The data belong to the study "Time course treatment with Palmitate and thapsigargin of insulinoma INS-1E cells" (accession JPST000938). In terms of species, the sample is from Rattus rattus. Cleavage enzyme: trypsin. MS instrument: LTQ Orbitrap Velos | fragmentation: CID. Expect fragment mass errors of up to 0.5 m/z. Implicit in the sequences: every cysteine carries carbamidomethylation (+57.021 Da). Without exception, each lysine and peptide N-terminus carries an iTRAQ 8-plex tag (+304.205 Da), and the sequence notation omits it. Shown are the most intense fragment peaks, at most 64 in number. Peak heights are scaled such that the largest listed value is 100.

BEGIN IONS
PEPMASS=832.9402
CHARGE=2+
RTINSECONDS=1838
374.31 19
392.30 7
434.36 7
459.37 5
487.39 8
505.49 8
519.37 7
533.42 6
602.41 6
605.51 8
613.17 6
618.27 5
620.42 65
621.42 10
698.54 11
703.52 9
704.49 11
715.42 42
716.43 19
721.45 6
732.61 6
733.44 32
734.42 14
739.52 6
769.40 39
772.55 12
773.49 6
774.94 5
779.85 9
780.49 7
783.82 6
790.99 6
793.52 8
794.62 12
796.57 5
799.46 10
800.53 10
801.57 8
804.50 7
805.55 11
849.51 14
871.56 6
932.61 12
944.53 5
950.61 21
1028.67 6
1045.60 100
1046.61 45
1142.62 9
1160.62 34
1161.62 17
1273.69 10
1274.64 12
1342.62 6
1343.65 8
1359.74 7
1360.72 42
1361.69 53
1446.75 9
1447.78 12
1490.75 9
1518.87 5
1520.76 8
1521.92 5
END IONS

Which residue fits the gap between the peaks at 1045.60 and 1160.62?
Spacing 115.02 -> aspartate (D), residue mass 115.03.

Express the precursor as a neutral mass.
Neutral mass = 2 × (m/z − 1.00728) = 1663.866 Da.

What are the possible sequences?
{"SIDTQTPSVQER": 0.99}

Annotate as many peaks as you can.
ion	m/z
b(1)	392.30
b(2)-H2O	487.39
b(2)	505.49
b(3)-H2O	602.41
y(5)	618.27
b(3)	620.42
b(3) 13C	621.42
b(4)-H2O	703.52
y(6)	715.42
y(6) 13C	716.43
b(4)	721.45
y(7)-NH3	799.46
b(5)	849.51
b(6)-H2O	932.61
y(8)	944.53
b(6)	950.61
y(9)-NH3	1028.67
y(9)	1045.60
y(9) 13C	1046.61
y(10)-H2O	1142.62
y(10)	1160.62
y(10) 13C	1161.62
y(11)	1273.69
b(10)-H2O	1343.65
b(10)	1361.69
b(11)	1490.75

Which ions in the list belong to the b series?
b1, b2, b3, b4, b5, b6, b10 and b11.

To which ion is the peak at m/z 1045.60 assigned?
The ion observed at m/z 1045.60 is y(9). It represents the last 9 residues (TQTPSVQER), charge 1+.